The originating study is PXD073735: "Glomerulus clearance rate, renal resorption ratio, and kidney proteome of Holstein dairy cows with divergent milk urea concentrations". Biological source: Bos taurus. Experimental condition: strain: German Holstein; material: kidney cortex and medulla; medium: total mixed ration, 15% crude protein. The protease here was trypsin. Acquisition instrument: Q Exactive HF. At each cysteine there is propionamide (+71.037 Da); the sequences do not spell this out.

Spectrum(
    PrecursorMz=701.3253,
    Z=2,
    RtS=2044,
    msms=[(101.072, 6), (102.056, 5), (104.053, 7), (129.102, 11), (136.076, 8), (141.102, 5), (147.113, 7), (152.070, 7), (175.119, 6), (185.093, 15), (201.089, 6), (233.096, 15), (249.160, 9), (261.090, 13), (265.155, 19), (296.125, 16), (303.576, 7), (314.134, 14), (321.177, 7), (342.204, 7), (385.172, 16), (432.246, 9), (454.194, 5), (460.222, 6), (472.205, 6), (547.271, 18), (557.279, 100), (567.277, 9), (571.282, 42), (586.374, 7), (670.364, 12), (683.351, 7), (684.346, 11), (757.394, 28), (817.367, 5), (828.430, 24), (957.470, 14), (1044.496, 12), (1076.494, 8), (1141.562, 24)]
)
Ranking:
* MEPSEASLPGGGNR 0.99
Modifications: none
Formula: C56H92N18O22S
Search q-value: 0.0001
Protein match: Rho guanine nucleotide exchange factor 16 (ARHGEF16, A0AAF6DLE6)
Residues: 560-573
Residues the ladder does not order: M1-E2, G10-N13
Marked peaks: immonium E 102.06; immonium M 104.05; y1 175.12; internal PS 185.09; internal EA 201.09; a2 233.10; b2 261.09; internal EPS-H2O 296.13; internal EPS 314.13; internal PSEA 385.17; y5 460.22; internal PSEAS 472.21; y6 557.28; y12++ 571.28; y7 670.36; y8 757.39; y9 828.43; y10 957.47; y11 1044.50; y12 1141.56